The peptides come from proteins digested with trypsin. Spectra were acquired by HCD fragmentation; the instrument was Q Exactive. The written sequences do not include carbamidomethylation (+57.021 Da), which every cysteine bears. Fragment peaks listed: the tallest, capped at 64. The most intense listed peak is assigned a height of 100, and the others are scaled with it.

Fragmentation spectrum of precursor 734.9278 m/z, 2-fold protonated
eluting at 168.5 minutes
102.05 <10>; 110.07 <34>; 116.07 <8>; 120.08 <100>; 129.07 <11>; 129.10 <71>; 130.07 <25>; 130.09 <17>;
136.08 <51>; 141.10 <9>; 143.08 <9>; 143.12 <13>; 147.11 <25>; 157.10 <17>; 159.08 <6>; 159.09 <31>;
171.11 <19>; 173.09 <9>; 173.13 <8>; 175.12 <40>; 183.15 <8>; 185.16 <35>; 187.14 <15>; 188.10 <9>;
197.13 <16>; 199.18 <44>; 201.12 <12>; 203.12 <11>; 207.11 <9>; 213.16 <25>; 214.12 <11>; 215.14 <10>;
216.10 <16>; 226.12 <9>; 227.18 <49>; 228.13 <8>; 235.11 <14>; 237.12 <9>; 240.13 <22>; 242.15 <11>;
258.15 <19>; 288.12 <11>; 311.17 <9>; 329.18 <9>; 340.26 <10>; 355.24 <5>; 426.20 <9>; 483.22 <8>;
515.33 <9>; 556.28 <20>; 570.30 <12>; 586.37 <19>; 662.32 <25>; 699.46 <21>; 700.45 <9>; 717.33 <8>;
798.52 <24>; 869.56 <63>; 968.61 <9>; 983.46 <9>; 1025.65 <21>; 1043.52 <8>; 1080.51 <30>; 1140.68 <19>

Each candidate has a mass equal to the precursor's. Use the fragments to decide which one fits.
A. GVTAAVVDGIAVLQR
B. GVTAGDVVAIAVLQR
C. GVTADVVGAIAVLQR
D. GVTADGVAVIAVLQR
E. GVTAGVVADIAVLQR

D, sequence GVTADGVAVIAVLQR. The matched b and y ions number 8 for A, 10 for B, 9 for C, 12 for D and 8 for E.

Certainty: 99%
Annotation: a2 at 129.10, y8 at 869.56, y1 at 175.12, y7 at 798.52, b3-H2O at 240.13, y10 at 1025.65, y6 at 699.46, b3 at 258.15, y5 at 586.37, y11 at 1140.68, b2 at 157.10, int TAD at 288.12, b4-H2O at 311.17, y4 at 515.33, b5-H2O at 426.20, y9 at 968.61, b4 at 329.18, b6-H2O at 483.22, int GVA at 228.13, int AVIA at 355.24